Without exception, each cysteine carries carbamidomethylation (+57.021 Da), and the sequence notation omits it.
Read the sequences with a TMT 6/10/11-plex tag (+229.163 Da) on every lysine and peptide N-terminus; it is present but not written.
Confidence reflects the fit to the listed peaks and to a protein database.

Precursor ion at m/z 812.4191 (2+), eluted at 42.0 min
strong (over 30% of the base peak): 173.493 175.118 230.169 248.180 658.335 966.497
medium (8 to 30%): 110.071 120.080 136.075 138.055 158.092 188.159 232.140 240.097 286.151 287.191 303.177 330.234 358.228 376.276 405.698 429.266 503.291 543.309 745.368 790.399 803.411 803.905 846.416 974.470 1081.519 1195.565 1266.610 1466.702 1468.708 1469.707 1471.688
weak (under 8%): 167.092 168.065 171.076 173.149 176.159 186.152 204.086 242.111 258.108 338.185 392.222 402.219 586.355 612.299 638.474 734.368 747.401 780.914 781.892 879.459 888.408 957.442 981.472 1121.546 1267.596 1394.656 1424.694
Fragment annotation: 175.12 is y1; 232.14 is y2; 303.18 is y3; 503.29 is y5; 879.46 is y8; 966.50 is y9; 1081.52 is y10; 1195.57 is y11; 1266.61 is y12; 287.19 is b1; 358.23 is b2; 429.27 is b3; 543.31 is b4; 658.34 is b5; 745.37 is b6; 846.42 is b7; 974.47 is b8; 1121.55 is b9; 158.09 is y1-NH3; 286.15 is y3-NH3; 957.44 is b8-NH3; 330.23 is a2; 803.41 is prec-H2O²⁺; 803.91 is prec-NH3²⁺; 120.08 is F immonium; 230.17 is cleaved tag
Top hit: GAANDSTQFTVAGR
Conf.: 99%
Explained intensity: 51% | Bond coverage: 12 of 13 | Neutral mass: 1622.824 Da

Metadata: This one is from Sus scrofa domesticus. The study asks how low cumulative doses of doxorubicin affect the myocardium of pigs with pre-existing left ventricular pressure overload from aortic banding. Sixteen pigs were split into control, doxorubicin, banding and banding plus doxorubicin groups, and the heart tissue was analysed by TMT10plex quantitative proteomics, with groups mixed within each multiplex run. Sample details: strain: Large White; material: myocardial tissue. Enzymatic digestion was performed using trypsin. Instrument: Orbitrap Fusion; fragmentation: HCD.